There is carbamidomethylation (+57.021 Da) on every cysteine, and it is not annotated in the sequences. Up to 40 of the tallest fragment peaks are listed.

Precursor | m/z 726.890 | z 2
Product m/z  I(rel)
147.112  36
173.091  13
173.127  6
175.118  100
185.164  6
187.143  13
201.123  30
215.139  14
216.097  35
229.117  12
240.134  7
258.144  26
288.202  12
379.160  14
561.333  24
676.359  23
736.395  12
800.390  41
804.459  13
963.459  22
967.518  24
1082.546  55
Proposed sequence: VGTIDYKDTATLR (99%)
Molecular formula: C63H105N17O22; Calculated mass: 1451.7620 Da; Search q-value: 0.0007; Observed mass: 1451.765 Da; Order not shown by the fragments: V1-T3, T9-T11
Labelled peaks: 175.118 y(1) +R | 288.202 y(2) +L | 561.333 y(5) +TAT | 676.359 y(6) +D | 804.459 y(7) +K | 967.518 y(8) +Y | 1082.546 y(9) +D | 258.144 b(3) +VGT | 240.134 b(3)-H2O | 173.091 TA internal | 187.143 TI-CO internal | 201.123 ID-CO internal | 215.139 TI internal | 229.117 ID internal

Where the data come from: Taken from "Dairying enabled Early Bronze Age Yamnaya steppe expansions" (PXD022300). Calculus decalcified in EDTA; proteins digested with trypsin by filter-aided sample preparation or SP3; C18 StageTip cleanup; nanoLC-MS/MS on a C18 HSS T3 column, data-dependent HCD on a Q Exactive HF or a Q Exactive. Conditions of this sample: organism: Homo sapiens; material: dental calculus (ancient). Cleavage enzyme: trypsin. The data come from Q Exactive HF.